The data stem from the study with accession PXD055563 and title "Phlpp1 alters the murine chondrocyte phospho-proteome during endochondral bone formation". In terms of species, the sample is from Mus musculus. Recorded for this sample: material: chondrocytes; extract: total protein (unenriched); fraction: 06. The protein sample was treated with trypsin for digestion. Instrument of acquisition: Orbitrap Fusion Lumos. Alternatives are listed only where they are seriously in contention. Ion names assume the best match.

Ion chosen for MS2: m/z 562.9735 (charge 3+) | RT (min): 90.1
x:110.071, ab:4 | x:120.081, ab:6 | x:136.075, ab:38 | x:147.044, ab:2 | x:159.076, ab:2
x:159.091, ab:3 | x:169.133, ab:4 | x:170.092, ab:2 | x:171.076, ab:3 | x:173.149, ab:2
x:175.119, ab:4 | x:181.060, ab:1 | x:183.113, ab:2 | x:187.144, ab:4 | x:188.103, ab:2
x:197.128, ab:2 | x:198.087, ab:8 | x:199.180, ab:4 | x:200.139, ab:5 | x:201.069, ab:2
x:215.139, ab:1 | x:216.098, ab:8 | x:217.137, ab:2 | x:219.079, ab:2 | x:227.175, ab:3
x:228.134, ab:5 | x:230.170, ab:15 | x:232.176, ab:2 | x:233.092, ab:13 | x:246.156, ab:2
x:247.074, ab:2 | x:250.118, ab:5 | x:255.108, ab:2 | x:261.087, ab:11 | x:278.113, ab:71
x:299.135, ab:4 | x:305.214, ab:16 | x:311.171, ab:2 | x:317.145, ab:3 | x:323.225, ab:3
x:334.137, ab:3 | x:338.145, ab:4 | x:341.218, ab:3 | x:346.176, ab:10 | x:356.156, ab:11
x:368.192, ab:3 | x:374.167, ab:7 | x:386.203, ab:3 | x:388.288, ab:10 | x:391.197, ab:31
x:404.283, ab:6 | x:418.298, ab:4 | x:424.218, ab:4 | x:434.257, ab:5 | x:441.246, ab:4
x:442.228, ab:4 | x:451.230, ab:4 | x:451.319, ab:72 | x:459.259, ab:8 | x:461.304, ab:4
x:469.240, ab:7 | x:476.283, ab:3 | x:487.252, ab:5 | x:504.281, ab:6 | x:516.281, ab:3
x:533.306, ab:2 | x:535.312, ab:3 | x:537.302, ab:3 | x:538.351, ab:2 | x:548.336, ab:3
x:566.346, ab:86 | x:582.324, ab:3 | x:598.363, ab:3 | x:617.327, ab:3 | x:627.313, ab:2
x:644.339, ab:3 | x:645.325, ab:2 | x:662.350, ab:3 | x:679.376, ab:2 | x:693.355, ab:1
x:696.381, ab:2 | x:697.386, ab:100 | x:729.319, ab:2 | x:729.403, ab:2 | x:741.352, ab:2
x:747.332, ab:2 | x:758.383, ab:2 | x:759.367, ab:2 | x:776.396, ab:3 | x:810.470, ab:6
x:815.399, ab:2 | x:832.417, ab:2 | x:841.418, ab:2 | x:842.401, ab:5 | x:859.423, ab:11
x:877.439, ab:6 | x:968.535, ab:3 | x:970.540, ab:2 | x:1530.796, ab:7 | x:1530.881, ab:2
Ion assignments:
ion	m/z
y1	451.319
y2	566.346
y3	697.386
y4	810.470
b2	278.113
b3	391.197
b4	504.281
b6	662.350
b7	776.396
b8	877.439
y2-H2O	548.336
y3-H2O	679.376
b2-NH3	261.087
b3-NH3	374.167
b4-NH3	487.252
b6-H2O	644.339
b6-NH3	645.325
b7-H2O	758.383
b7-NH3	759.367
b8-H2O	859.423
a2	250.118
a4	476.283
GT internal	159.076
TI-CO internal	187.144
TN-CO internal	188.103
TI-H2O internal	197.128
TN-H2O internal	198.087
IL-CO internal	199.180
NI-CO internal	200.139
TI internal	215.139
TN internal	216.098
MD-CO internal	219.079
IL internal	227.175
NI internal	228.134
MD internal	247.074
TNT-H2O internal	299.135
TNT internal	317.145
NIL internal	341.218
LGTN internal	386.203
Imm-Y	136.075
intact tag	305.214
ID: YNILGTNTIMDK(tmtpro)
ID confidence: 99%
Mods: a TMTpro tag on K12
Molecular formula: C68[13C]7H124N16[15N]2O23S
Calculated mass: 1685.8983 Da
Precursor mass error: +0.2 ppm
Protein: Heterogeneous nuclear ribonucleoprotein U (Hnrnpu, Q8VEK3)
Taxon: Mus musculus
Order not shown by the fragments: Y1-N2, G5-T6